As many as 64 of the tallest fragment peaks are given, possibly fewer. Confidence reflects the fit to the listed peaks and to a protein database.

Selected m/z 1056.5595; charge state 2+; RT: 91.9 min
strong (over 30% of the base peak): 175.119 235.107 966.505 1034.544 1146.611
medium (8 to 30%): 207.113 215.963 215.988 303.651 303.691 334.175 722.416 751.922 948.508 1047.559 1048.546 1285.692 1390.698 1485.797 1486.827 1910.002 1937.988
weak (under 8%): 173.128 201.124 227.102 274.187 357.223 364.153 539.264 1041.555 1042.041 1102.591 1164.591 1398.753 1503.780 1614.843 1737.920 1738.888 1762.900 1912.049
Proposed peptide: AYVFESLRPTPELSFTVR
Match confidence: 0.99
Modified residues: none
Monoisotopic mass: 2111.1051 Da
Matched intensity: 70%
Cleavages seen: 9 of 17
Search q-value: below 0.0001
Protein: Phosphoglucomutase (IGS65_002860, A0AAX1K4R5)
Species: Streptococcus mutans
Measured neutral mass: 2111.104 Da
Peak assignments: y_1 at 175.119; y_2 at 274.187; y_6 at 722.416; y_8 at 948.508; y_10 at 1146.611; y_13 2+ at 751.922; b_2 at 235.107; b_3 at 334.175; b_8 at 966.505; b_10 at 1164.591; b_12 at 1390.698; b_13 at 1503.780; b_17 at 1937.988; y_3-H2O at 357.223; y_11-NH3 at 1285.692; y_12-NH3 at 1398.753; y_14-NH3 at 1614.843; a_2 at 207.113; a_17 at 1910.002; p-H2O 2+ at 1047.559; SL-CO internal at 173.128; SL internal at 201.124; PE internal at 227.102

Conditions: The biological source of the sample is Streptococcus mutans serotype C. Conditions of this sample: material: cytoplasmic membrane; medium: Terleckyj defined medium; genotype: wild type. The digest was prepared with trypsin. Source instrument: Q Exactive HF.